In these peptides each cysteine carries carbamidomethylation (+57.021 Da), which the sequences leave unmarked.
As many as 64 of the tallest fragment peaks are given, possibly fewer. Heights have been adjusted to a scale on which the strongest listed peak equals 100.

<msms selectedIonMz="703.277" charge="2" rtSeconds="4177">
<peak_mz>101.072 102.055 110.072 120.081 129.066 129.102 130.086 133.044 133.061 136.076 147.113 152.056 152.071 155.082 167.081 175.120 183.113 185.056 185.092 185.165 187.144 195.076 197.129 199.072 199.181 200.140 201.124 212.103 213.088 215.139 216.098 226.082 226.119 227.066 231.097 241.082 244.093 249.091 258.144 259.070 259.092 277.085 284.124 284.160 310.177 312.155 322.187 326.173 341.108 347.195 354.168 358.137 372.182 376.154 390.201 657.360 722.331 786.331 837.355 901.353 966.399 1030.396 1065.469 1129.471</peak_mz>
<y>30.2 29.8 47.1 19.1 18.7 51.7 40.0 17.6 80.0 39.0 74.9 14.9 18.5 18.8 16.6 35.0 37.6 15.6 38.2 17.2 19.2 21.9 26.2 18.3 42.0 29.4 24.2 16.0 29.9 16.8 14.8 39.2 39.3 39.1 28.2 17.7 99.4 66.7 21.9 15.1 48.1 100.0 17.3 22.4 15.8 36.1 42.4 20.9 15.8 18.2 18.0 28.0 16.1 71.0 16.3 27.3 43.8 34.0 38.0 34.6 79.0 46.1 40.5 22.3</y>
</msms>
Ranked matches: {"M[Oxidation]EVEDGM[Oxidation]MEFR": 0.55, "M[Oxidation]EVEDGMM[Oxidation]EFR": 0.45}
Protein: Nematode cuticle collagen N-terminal domain-containing protein (col-140, Q19813)
Position in protein: 35-45
Taxon: Caenorhabditis elegans
Assigned peaks (first sequence):
102.06  imm(E)
120.08  imm(F)
175.12  y1
213.09  b2-64
249.09  a2
277.09  b2
312.16  b3-64
322.19  y2
376.15  b3
722.33  y6-64
786.33  y6
837.36  y7-64
901.35  y7
966.40  y8-64
1030.40  y8
1065.47  y9-64
1129.47  y9

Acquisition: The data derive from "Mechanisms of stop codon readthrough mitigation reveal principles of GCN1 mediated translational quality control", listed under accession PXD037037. The study's record names Caenorhabditis elegans and Homo sapiens. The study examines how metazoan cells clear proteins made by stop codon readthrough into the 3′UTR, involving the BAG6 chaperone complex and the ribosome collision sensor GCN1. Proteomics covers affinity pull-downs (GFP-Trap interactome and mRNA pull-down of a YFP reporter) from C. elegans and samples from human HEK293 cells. enzyme=trypsin. The measurements used Q Exactive HF as the mass spectrometer and HCD for fragmentation.